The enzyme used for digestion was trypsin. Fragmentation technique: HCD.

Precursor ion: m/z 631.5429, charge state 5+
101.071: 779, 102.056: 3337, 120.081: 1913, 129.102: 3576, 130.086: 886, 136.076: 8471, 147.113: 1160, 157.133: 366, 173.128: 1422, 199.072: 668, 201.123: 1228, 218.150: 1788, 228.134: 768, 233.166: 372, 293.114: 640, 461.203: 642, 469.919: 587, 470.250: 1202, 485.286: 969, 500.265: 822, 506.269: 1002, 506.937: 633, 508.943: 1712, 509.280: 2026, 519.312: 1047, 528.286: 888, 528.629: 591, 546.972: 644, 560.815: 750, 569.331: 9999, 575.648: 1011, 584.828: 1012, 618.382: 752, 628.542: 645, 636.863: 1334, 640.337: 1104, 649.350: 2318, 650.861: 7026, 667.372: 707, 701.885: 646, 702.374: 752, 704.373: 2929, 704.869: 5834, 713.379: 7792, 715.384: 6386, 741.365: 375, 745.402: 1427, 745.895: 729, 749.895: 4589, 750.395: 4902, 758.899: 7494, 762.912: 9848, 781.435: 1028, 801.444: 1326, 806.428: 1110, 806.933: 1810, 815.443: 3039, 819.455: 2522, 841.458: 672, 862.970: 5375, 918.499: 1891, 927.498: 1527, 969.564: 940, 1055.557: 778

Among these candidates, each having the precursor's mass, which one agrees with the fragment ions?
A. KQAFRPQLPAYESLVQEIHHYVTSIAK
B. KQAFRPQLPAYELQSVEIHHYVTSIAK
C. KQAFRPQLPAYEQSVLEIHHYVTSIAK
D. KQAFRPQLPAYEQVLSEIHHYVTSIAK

A, peptide KQAFRPQLPAYESLVQEIHHYVTSIAK. How many b and y ions match? 24 for A, 19 for B, 18 for C and 18 for D.

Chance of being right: 0.99
Assigned peaks: {"147.113": "y1", "218.150": "y2", "519.312": "y5", "618.382": "y6", "918.499": "y8", "1055.557": "y9", "528.286": "y9++", "584.828": "y10++", "649.350": "y11++", "713.379": "y12++", "762.912": "y13++", "508.943": "y13+++", "819.455": "y14++", "862.970": "y15++", "575.648": "y15+++", "927.498": "y16++", "969.564": "b8", "485.286": "b8++", "569.331": "b10++", "650.861": "b11++", "715.384": "b12++", "758.899": "b13++", "506.269": "b13+++", "815.443": "b14++", "129.102": "y1-H2O", "130.086": "y1-NH3", "201.123": "y2-NH3", "704.373": "y12-H2O++", "704.869": "y12-NH3++", "120.081": "b2-H2O++", "560.815": "b10-NH3++", "749.895": "b13-H2O++", "806.428": "b14-H2O++", "806.933": "b14-NH3++", "228.134": "VQ internal", "293.114": "YE internal", "461.203": "PAYE internal", "101.071": "imm(Q)", "102.056": "imm(E)", "136.076": "imm(Y)", "509.280": "y13+++ 13C", "750.395": "b13-H2O++ 13C"}